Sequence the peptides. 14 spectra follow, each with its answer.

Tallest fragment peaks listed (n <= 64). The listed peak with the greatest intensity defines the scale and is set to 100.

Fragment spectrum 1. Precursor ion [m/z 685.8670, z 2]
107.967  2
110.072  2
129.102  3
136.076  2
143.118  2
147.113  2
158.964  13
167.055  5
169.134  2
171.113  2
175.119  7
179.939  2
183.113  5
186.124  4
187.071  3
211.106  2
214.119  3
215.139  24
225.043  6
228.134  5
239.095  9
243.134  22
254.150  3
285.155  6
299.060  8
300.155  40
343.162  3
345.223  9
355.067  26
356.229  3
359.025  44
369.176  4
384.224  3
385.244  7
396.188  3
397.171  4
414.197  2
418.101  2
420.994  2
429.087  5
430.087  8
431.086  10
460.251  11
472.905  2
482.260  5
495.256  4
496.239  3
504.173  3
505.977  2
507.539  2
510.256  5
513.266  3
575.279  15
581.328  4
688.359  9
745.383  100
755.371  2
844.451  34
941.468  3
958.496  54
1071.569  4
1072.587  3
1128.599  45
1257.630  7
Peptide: IEGLNVGIDDAVR (confidence 0.99)
Annotated peaks:
143.118: internal-GL-CO
171.113: internal-GL
175.119: y1
186.124: internal-NV-CO
187.071: internal-EG
214.119: internal-NV
215.139: a2
228.134: internal-LN
243.134: b2
285.155: internal-GLN
300.155: b3
345.223: y3
384.224: internal-GLNV
414.197: internal-EGLN
460.251: y4
510.256: b5-NH3
575.279: y5
688.359: y6
745.383: y7
844.451: y8
941.468: y9-NH3
958.496: y9
1071.569: y10
1128.599: y11
1257.630: y12

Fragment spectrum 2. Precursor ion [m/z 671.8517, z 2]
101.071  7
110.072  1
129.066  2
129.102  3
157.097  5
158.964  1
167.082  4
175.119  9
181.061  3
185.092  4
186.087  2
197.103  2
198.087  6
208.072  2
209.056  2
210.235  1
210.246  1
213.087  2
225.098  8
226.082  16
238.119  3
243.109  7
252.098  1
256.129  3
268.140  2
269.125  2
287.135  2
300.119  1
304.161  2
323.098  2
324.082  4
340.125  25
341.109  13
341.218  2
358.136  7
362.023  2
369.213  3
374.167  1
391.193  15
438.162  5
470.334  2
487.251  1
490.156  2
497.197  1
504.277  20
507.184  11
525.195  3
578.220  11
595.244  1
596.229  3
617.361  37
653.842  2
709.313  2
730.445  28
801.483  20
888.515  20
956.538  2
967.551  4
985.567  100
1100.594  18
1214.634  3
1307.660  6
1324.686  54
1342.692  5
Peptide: QNDPSAIILSER (confidence 0.99)
Annotated peaks:
101.071: a1
157.097: internal-PS-CO
167.082: internal-PS-H2O
175.119: y1
185.092: internal-PS
213.087: internal-DP
225.098: b2-H2O
226.082: b2-NH3
238.119: internal-PSA-H2O
243.109: b2
256.129: internal-PSA
287.135: y2-NH3
300.119: internal-DPS
304.161: y2
340.125: b3-H2O
341.109: b3-NH3
358.136: b3
369.213: internal-PSAI
374.167: y3-NH3
391.193: y3
438.162: b4-NH3
487.251: y4-NH3
504.277: y4
525.195: b5-NH3
595.244: b6-H2O
596.229: b6-NH3
617.361: y5
709.313: b7-NH3
730.445: y6
801.483: y7
888.515: y8
967.551: y9-H2O
985.567: y9
1100.594: y10
1214.634: y11
1342.692: prec

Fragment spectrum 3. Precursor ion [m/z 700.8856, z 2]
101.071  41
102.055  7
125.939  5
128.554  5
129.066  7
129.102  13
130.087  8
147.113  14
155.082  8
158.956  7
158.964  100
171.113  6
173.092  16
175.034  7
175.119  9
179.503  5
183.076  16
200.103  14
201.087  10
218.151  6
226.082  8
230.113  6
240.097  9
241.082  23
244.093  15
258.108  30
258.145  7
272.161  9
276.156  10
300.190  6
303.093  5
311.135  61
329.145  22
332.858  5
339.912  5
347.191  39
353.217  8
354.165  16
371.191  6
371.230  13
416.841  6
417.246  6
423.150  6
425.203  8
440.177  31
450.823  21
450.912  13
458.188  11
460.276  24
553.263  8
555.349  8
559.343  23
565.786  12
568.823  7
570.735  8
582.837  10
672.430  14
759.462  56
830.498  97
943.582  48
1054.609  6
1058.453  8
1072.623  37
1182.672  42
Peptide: EAQELASIVIAEK (confidence 0.99)
Annotated peaks:
101.071: immonium Q
102.055: a1
129.102: y1-H2O
130.087: y1-NH3
147.113: y1
173.092: a2
183.076: b2-H2O
200.103: internal-AQ
201.087: b2
230.113: internal-QE-CO
240.097: internal-QE-H2O
258.108: internal-QE
258.145: y2-H2O
272.161: internal-LAS
276.156: y2
300.190: internal-SIV
311.135: b3-H2O
329.145: b3
347.191: y3
371.191: internal-QEL
371.230: y7-H2O++
440.177: b4-H2O
458.188: b4
460.276: y4
553.263: b5-H2O
559.343: y5
672.430: y6
759.462: y7
830.498: y8
943.582: y9
1054.609: y10-H2O
1072.623: y10
1182.672: y11-H2O

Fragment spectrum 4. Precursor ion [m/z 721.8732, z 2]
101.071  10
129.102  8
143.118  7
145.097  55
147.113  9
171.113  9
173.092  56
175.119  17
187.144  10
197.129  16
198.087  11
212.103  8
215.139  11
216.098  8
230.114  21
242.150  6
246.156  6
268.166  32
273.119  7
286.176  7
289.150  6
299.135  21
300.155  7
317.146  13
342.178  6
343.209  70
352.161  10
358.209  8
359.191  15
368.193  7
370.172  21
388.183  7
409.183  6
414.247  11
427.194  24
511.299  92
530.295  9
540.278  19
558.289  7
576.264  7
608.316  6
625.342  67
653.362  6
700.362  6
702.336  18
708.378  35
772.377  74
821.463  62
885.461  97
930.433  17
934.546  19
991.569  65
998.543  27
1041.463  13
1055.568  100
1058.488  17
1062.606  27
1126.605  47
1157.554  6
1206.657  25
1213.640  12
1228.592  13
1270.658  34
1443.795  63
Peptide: TAGSAGLLM(+15.99)NPAPAR (confidence 0.99)
Annotated peaks:
143.118: internal-GL-CO
145.097: a2
171.113: internal-GL
173.092: b2
175.119: y1
198.087: internal-AGS-H2O
212.103: b3-H2O
216.098: internal-AGS
230.114: b3
242.150: internal-AGL
246.156: y2
273.119: internal-GSAG
289.150: a4
299.135: b4-H2O
317.146: b4
343.209: y3
370.172: b5-H2O
388.183: b5
414.247: y4
427.194: b6-H2O
511.299: y5
530.295: a7
540.278: b7-H2O
558.289: b7
608.316: y6-NH3
625.342: y6
653.362: b8-H2O
708.378: y7-CH4SO
772.377: y7
821.463: y8-CH4SO
885.461: y8
934.546: y9-CH4SO
991.569: y10-CH4SO
998.543: y9
1055.568: y10
1062.606: y11-CH4SO
1126.605: y11
1206.657: y13-CH4SO
1213.640: y12
1270.658: y13

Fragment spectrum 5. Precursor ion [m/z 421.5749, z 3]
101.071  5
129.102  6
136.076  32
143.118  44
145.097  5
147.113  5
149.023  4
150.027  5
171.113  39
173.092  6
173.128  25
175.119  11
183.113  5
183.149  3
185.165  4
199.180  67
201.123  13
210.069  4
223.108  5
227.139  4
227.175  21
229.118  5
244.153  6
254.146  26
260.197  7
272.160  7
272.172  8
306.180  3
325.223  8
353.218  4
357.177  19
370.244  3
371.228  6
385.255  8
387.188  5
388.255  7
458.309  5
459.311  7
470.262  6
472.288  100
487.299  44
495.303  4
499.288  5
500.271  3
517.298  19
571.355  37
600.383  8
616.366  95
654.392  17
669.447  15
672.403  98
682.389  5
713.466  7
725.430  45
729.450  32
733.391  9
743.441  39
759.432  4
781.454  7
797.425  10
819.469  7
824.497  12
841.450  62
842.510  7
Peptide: YSGIELIPSKR (confidence 0.90)
Annotated peaks:
136.076: immonium Y
175.119: y1
223.108: a2
244.153: y4++
487.299: y4
600.383: y5
713.466: y6
824.497: y7-H2O
842.510: y7

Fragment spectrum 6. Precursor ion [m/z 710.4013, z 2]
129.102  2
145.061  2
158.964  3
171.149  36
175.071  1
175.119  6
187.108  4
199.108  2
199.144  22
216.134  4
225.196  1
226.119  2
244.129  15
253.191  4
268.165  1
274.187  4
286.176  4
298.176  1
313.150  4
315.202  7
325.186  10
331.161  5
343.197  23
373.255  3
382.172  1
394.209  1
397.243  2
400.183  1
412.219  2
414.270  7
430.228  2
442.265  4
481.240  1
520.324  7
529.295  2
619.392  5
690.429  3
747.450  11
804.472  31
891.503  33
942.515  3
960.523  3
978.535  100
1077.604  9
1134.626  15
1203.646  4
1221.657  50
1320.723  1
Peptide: VVSGVSSGGAVFVVR (confidence 0.99)
Annotated peaks:
145.061: internal-SG
171.149: a2
175.071: internal-SS
175.119: y1
187.108: internal-VS
199.144: b2
226.119: internal-VSG-H2O
244.129: internal-VSG
268.165: b3-H2O
274.187: y2
286.176: b3
315.202: a4
325.186: b4-H2O
331.161: internal-SGVS
343.197: b4
373.255: y3
414.270: a5
442.265: b5
520.324: y4
529.295: b6
619.392: y5
690.429: y6
747.450: y7
804.472: y8
891.503: y9
960.523: y10-H2O
978.535: y10
1077.604: y11
1134.626: y12
1203.646: y13-H2O
1221.657: y13
1320.723: y14

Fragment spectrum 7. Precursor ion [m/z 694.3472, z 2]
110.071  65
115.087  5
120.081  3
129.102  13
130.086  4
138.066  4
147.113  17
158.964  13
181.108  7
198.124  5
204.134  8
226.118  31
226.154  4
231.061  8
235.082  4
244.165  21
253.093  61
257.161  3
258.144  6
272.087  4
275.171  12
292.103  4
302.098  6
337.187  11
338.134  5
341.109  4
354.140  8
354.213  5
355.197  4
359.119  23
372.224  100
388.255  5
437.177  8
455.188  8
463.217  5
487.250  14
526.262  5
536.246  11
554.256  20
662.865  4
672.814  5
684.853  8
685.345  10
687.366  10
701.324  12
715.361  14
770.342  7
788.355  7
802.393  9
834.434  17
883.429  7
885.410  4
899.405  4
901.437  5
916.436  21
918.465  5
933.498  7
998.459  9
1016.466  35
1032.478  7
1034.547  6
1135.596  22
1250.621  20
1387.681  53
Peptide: HDTTVFSIDPQK (confidence 0.99)
Annotated peaks:
110.071: immonium H
120.081: immonium F
129.102: y1-H2O
130.086: y1-NH3
147.113: y1
198.124: internal-PQ-CO
226.118: internal-PQ
235.082: b2-H2O
253.093: b2
257.161: y2-H2O
258.144: y2-NH3
275.171: y2
354.140: b3
354.213: y3-H2O
355.197: y3-NH3
372.224: y3
437.177: b4-H2O
455.188: b4
463.217: internal-FSID
487.250: y4
526.262: a5
536.246: b5-H2O
554.256: b5
685.345: prec-H2O++
687.366: y6
701.324: b6
770.342: b7-H2O
788.355: b7
834.434: y7
883.429: b8-H2O
901.437: b8
933.498: y8
998.459: b9-H2O
1016.466: b9
1034.547: y9
1135.596: y10
1250.621: y11
1387.681: prec

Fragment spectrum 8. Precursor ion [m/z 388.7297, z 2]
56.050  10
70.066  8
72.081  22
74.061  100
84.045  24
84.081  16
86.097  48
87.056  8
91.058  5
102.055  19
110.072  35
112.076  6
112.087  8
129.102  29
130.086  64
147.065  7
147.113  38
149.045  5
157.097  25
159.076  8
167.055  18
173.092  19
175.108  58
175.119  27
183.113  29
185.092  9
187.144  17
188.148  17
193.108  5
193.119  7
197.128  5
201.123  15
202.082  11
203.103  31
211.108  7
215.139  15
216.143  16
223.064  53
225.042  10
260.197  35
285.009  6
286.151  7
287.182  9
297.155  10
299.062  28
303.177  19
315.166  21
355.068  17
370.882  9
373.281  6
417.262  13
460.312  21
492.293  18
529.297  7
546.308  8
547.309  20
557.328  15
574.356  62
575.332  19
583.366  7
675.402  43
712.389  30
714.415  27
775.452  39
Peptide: TTNSILK (confidence 0.99)
Annotated peaks:
74.061: a1
84.081: immonium K-NH3
86.097: immonium L/I
87.056: immonium N
129.102: y1-H2O
130.086: y1-NH3
147.113: y1
175.108: a2
185.092: b2-H2O
203.103: b2
260.197: y2
297.155: internal-NSI-H2O
315.166: internal-NSI
373.281: y3
460.312: y4
557.328: y5-NH3
574.356: y5
675.402: y6

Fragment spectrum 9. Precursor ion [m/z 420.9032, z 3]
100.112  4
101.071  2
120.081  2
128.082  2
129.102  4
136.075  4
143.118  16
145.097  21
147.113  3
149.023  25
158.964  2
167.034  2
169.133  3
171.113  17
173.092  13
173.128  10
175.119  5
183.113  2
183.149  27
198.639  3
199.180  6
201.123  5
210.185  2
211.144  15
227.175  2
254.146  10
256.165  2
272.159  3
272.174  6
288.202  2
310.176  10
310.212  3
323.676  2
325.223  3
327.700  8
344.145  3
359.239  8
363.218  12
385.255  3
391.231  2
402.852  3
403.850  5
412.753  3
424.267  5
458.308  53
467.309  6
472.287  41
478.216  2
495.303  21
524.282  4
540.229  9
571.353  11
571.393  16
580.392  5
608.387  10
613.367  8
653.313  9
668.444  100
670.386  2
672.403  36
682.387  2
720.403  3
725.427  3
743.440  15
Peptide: ARPVALLDDYK (confidence 0.90)
Annotated peaks:
129.102: y1-H2O
136.075: immonium Y
147.113: y1
310.176: y2
424.267: b4
467.309: a5
495.303: b5
540.229: y4
580.392: a6
608.387: b6
653.313: y5

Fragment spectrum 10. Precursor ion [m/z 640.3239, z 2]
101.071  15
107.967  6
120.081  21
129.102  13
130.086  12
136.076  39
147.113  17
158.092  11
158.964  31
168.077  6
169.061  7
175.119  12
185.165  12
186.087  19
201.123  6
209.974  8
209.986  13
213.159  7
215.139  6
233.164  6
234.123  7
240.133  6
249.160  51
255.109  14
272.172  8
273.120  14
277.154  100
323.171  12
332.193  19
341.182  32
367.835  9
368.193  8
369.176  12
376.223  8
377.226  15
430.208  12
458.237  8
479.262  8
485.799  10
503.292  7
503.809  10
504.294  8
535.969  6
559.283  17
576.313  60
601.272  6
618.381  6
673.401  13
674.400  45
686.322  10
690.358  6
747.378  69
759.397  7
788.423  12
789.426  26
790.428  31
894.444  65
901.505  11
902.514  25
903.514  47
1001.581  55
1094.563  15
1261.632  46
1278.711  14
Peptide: QGSLFGNPFGQK (confidence 0.99)
Annotated peaks:
101.071: a1
120.081: immonium F
129.102: y1-H2O
130.086: y1-NH3
147.113: y1
158.092: a2
168.077: b2-H2O
169.061: b2-NH3
186.087: b2
255.109: b3-H2O
273.120: b3
332.193: y3
368.193: b4-H2O
369.176: b4-NH3
430.208: internal-PFGQ
479.262: y4
559.283: y5-NH3
576.313: y5
686.322: b7-H2O
690.358: y6
747.378: y7
894.444: y8
1094.563: y10

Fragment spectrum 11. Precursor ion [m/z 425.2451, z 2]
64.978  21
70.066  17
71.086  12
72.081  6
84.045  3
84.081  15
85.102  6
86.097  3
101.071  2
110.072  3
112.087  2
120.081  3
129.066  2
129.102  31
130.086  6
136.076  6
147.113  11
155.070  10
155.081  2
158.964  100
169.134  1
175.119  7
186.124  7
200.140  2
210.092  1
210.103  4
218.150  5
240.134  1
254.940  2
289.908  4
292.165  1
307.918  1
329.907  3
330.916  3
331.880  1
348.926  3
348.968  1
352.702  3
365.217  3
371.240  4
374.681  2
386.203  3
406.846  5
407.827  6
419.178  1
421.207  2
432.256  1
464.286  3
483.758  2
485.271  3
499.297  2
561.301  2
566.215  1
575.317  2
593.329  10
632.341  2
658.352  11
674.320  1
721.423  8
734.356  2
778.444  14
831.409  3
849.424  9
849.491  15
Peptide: AGKEVFAK (confidence 0.99)
Annotated peaks:
72.081: immonium V
84.045: immonium E-H2O
84.081: immonium K-NH3
101.071: a2
120.081: immonium F
129.066: b2
129.102: y1-H2O
130.086: y1-NH3
147.113: y1
200.140: y2-H2O
218.150: y2
240.134: b3-NH3
352.702: y6-NH3++
365.217: y3
386.203: b4
464.286: y4
485.271: b5
575.317: y5-H2O
593.329: y5
632.341: b6
721.423: y6
778.444: y7

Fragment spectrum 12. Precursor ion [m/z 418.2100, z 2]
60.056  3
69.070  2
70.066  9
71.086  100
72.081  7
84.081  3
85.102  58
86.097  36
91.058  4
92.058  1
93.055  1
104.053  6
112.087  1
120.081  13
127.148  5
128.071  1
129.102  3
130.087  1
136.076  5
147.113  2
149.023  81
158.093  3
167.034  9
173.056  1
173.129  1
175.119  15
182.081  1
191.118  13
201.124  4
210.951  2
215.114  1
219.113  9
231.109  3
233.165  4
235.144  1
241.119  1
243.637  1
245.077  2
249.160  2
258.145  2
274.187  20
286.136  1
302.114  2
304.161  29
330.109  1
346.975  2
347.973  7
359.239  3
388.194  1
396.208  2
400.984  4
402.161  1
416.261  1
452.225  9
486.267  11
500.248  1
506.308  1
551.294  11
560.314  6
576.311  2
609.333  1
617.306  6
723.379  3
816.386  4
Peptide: AFMPDVR (confidence 0.90)
Annotated peaks:
70.066: immonium P
72.081: immonium V
104.053: immonium M
112.087: immonium R-NH3
120.081: immonium F
158.093: y1-NH3
175.119: y1
191.118: a2
219.113: b2
243.637: y4++
274.187: y2
486.267: y4
617.306: y5

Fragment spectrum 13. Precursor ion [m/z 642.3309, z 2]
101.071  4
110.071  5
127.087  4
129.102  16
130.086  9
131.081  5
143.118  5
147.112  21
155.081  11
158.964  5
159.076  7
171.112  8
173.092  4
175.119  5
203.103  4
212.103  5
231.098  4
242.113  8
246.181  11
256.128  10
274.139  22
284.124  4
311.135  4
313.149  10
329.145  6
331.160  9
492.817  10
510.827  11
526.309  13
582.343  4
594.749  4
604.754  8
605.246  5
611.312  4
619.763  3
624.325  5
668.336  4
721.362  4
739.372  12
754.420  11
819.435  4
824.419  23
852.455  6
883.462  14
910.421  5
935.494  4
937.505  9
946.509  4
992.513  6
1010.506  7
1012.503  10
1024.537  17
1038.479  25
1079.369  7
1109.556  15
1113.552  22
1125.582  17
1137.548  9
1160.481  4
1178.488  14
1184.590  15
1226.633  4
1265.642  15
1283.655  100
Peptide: VATEEIDHLTR (confidence 0.99)
Annotated peaks:
110.071: immonium H
143.118: a2
171.112: b2
175.119: y1
526.309: y4
754.420: y6
883.462: y7
1012.503: y8
1113.552: y9
1184.590: y10
1283.655: prec

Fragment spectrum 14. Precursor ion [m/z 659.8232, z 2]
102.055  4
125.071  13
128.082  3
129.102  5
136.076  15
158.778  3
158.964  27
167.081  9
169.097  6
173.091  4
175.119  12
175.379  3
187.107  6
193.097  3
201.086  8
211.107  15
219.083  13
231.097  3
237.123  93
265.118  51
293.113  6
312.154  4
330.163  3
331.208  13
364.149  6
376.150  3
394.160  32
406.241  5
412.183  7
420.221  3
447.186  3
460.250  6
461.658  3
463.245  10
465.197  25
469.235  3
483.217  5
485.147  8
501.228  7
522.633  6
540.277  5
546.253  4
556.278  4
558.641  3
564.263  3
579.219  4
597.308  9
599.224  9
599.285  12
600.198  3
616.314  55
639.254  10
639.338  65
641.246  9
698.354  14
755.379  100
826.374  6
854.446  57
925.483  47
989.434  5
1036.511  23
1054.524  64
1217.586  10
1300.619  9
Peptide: TYEAVGTHEGVR (confidence 0.99)
Annotated peaks:
102.055: immonium E
136.076: immonium Y
173.091: internal-EA-CO
175.119: y1
201.086: internal-EA
237.123: a2
265.118: b2
293.113: internal-YE
331.208: y3
364.149: internal-YEA
376.150: b3-H2O
394.160: b3
447.186: b4-H2O
460.250: y4
463.245: y9++
465.197: b4
546.253: b5-H2O
564.263: b5
597.308: y5
698.354: y6
755.379: y7
854.446: y8
925.483: y9
1036.511: y10-H2O
1054.524: y10
1217.586: y11

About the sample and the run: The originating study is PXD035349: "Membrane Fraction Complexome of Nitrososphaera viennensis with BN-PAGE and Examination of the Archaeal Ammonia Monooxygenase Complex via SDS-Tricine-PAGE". Taxon: Nitrososphaera viennensis EN76. The study characterises the membrane protein complexes of the ammonia-oxidizing archaeon Nitrososphaera viennensis to determine the subunit composition of the ammonia monooxygenase (AMO) complex. Membrane proteins from bioreactor-grown cells were separated by blue native PAGE, and gel bands were analysed by proteomics. The main AMO band was further resolved by SDS-Tricine-PAGE, and an AmoC band was digested with trypsin, chymotrypsin or GluC to distinguish AmoC homologs. For digestion, trypsin was used. Note that the instrument was Q Exactive HF. Fragments with a clear isotope pattern were recalculated as singly charged ions.